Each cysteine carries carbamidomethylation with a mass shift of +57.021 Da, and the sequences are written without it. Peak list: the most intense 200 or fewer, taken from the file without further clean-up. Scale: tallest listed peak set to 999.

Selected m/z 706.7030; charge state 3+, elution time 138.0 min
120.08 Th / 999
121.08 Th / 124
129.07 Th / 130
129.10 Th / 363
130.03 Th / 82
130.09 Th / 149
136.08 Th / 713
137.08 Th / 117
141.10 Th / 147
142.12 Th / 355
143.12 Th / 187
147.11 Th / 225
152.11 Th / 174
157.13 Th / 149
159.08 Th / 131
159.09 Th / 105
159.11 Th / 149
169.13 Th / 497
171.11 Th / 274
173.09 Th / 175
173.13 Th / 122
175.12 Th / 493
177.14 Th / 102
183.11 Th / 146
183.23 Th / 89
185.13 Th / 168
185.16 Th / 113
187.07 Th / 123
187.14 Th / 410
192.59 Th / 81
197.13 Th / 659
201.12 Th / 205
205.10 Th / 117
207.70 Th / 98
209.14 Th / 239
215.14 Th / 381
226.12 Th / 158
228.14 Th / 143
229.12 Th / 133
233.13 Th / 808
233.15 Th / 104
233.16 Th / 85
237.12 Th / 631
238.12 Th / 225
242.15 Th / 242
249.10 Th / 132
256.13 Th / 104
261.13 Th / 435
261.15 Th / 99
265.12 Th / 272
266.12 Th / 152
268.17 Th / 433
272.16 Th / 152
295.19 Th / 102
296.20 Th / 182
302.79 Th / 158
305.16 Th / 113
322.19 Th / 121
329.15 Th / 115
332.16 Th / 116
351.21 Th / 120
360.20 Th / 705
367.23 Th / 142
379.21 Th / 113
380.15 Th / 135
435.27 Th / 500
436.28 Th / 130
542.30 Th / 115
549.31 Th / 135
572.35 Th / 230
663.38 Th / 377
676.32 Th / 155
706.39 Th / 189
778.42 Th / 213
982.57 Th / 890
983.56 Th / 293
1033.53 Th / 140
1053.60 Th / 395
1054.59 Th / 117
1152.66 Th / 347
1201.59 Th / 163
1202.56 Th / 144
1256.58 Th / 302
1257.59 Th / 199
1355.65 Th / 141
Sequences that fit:
- ITAVLQHVNSNYDIDLFR, 90%
Formula: C95H148N26O29
Precursor error: -1.6 ppm
Intensity explained: 33%
Cleavages seen: 8 of 17
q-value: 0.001
Order not fixed by the main ion series: I1-T2, A3-H7, N9-Y12, I14-D15
Matched peaks: {"120.08": "imm F", "121.08": "imm F M+1", "136.08": "imm Y", "137.08": "imm Y M+1", "175.12": "y1", "187.14": "a2", "197.13": "b2-H2O", "215.14": "b2", "268.17": "b3-H2O", "305.16": "y2-NH3", "322.19": "y2", "367.23": "b4-H2O", "379.21": "LQH internal", "435.27": "y3", "436.28": "y3 M+1", "663.38": "y5", "778.42": "y6", "1256.58": "y10", "1257.59": "y10 M+1", "1355.65": "y11"}

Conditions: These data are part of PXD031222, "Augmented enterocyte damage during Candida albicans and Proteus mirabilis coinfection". The study's record names Candida albicans and Proteus mirabilis HI4320. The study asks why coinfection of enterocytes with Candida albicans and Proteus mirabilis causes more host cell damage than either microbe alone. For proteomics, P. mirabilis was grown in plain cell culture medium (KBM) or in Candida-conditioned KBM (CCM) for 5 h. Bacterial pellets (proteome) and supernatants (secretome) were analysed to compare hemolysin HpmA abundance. The protease used was trypsin. The instrument was Q Exactive HF.